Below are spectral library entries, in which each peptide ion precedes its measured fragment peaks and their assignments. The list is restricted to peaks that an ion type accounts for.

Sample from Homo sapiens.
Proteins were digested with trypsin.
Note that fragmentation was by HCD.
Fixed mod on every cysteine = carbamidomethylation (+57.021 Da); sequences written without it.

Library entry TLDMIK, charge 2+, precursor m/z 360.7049
129.105 5 y1-H2O
130.089 12 y1-NH3
147.115 20 y1
187.147 100 a2
215.142 7 b2
219.083 6 int DM-CO
247.078 24 int DM
260.200 18 y2
391.243 7 y3
506.272 58 y4
619.359 17 y5
Reliability: good, 90%
Alternative assignments: TLDMLK: speculative, 10%

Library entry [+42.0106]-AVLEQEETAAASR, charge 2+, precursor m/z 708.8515
101.071 9 imm(Q)
102.055 15 imm(E)
155.081 6 int TA-H2O
158.092 5 y1-NH3
159.076 3 int AS
173.091 18 int TA
175.119 30 y1
185.128 8 a2
185.164 14 int VL-CO
213.088 3 int ET-H2O
213.123 100 b2
213.159 9 int VL
215.138 12 int LE-CO
231.097 3 int ET
240.097 11 int EQ-H2O
241.081 10 int EE-H2O
243.133 23 int LE
245.124 3 y2-NH3
258.107 11 int EQ
259.092 7 int EE
262.150 23 y2
284.123 8 int ETA-H2O
298.212 10 a3
302.135 3 int ETA
316.158 3 y3-NH3
326.206 39 b3
333.187 18 y3
342.201 7 int VLE
369.138 6 int EQE-H2O
371.191 5 int LEQ
387.149 6 int EQE
387.196 3 y4-NH3
404.224 19 y4
455.249 8 b4
472.721 4 y9-H2O^2
475.261 18 y5
576.307 28 y6
705.349 32 y7
816.383 6 y8-H2O
834.393 32 y8
944.436 10 y9-H2O
945.429 17 y9-NH3
962.451 46 y9
1073.478 12 y10-H2O
1091.492 46 y10
Reliability: firm, 99%

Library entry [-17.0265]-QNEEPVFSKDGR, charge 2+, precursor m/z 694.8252
101.071 16 imm(Q)
102.055 46 imm(E)
112.087 4 imm(R-NH3)
120.081 31 imm(F)
158.092 9 y1-NH3
169.133 64 int PV-CO
175.119 39 y1
197.128 31 int PV
209.055 10 b2-NH3
216.097 7 int NE-CO
226.082 27 b2
232.140 81 y2
241.082 16 int EE-H2O
244.092 12 int NE
259.091 19 int EE
327.129 19 a3
338.097 26 b3-NH3
344.196 7 int PVF
347.168 16 y3
355.123 45 b3
453.245 34 y8^2
467.142 10 b4-NH3
475.260 12 y4
484.166 21 b4
508.761 11 y9-H2O^2
562.294 41 y5
692.334 4 y6-NH3
709.360 68 y6
808.432 18 y7
888.460 7 y8-NH3
905.483 100 y8
Reliability: firm, 99%

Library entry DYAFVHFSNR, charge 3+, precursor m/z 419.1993
110.072 26 imm(H)
112.087 3 imm(R-NH3)
120.081 100 imm(F)
136.076 33 imm(Y)
158.092 4 y1-NH3
175.119 22 y1
191.118 12 int AF-CO
207.113 3 int YA-CO
209.140 2 int VH-CO
219.113 10 int AF
235.105 3 int YA
237.134 5 int VH
251.102 39 a2
257.138 2 int HF-CO
285.134 4 int HF
330.664 22 y5^2
376.194 8 y3
380.201 5 y6^2
384.204 4 int FVH
453.732 2 y7^2
489.256 3 y8^2
523.262 22 y4
660.321 19 y5
759.391 6 y6
Reliability: firm, 99%

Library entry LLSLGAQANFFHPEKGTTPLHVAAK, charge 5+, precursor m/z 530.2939
101.071 52 imm(Q)
110.072 33 imm(H)
120.081 26 imm(F)
129.066 21 int GA
129.103 19 y1-H2O
130.086 9 y1-NH3
147.113 8 y1
171.113 5 int LG
186.087 10 int AN
199.181 100 a2
200.103 10 int AQ
201.124 35 y2-NH3
218.150 9 y2
227.175 37 b2
234.123 9 int NF-CO
240.135 6 int EK-H2O
242.149 5 int LGA
258.146 18 int EK
262.118 7 int NF
263.160 5 y5^2
285.135 17 int FH
289.188 13 y3
296.197 15 b3-H2O
314.208 14 b3
329.181 7 int SLGA
333.156 6 int ANF
368.230 15 y7^2
388.255 8 y4
418.750 6 y8^2
450.256 7 y13^3
484.312 11 b5
525.316 10 y5
537.338 9 b6-H2O
544.967 6 y15^3
555.351 7 b6
593.989 8 y16^3
594.321 11 y16^3 13C
632.001 6 y17^3
632.336 12 y17^3 13C
655.682 12 y18^3
674.883 29 y13^2
698.366 7 y19^3
734.409 6 y14-H2O^2
734.901 5 y14-NH3^2
735.460 28 y7
741.055 7 y21^3
741.384 12 y21^3 13C
743.408 11 y14^2
743.906 12 y14^2 13C
816.946 7 y15^2
817.446 9 y15^2 13C
890.482 10 y16^2
947.506 11 y17^2
983.023 12 y18^2
983.528 19 y18^2 13C
994.566 10 y10
1348.747 6 y13
Reliability: firm, 99%

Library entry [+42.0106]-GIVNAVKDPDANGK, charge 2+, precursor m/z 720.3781
129.102 79 y1-H2O
130.086 33 y1-NH3
143.118 8 int AV-CO
147.113 49 y1
158.092 8 int NA-CO
171.114 6 int AV
185.128 21 a2
186.088 7 int NA
186.123 8 y2-H2O
187.071 13 int DA
187.107 64 y2-NH3
204.134 43 y2
213.086 8 int DP
213.123 88 b2
214.117 28 int VN
284.195 15 a3
285.156 32 int VNA
301.151 7 y3-NH3
312.191 61 b3
318.178 17 y3
389.217 27 y4
426.236 37 b4
469.278 6 a5
497.270 52 b5
583.287 5 y6-H2O
584.267 19 y6-NH3
601.294 100 y6
699.305 6 y7-NH3
716.316 36 y7
827.389 6 y8-NH3
839.458 16 b8
844.419 25 y8
943.471 21 y9
1014.520 12 y10
1122.578 6 b11
1128.551 20 y11
Reliability: firm, 99%